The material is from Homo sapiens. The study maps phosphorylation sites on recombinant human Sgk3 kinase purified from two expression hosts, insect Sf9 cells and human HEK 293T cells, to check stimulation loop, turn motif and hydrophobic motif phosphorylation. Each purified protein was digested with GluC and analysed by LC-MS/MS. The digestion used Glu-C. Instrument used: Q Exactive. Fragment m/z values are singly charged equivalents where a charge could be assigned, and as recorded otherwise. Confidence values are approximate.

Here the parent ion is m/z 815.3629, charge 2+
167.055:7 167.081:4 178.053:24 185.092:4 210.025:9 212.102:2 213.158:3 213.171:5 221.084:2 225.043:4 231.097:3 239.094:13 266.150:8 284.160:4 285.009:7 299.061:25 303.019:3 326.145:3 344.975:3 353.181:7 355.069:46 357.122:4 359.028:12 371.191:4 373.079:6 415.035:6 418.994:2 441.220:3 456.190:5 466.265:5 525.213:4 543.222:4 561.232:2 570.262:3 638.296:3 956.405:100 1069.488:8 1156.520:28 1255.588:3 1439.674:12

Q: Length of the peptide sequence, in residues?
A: 15 residues long.

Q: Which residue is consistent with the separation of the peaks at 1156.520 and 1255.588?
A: Taking the difference yields 99.068, in agreement with valine (V), residue mass 99.068.

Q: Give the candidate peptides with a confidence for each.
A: SCPSVSIPSSDEHRE - secure, 99%

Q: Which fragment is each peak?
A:
956.41	y8
1156.52	y10
1439.67	y13
1069.49	y9
266.15	internal-PSV-H2O
456.19	b5-H2O
543.22	b6-H2O
185.09	internal-PS
284.16	internal-PSV
371.19	internal-PSVS
167.08	internal-PS-H2O
357.12	b4-H2O
570.26	y4
1255.59	y11
441.22	y3
561.23	b6

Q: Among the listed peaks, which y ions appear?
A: y3, y4, y8, y9, y10, y11 and y13.

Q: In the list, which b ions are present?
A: b6.

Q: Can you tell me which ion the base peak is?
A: At m/z 956.405 the ion is y8, which denotes the last 8 residues (PSSDEHRE), charge 1+.

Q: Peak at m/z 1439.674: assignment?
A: m/z: 1439.674 | Ion: y13 | Description: the last 13 residues (PSVSIPSSDEHRE), charge 1+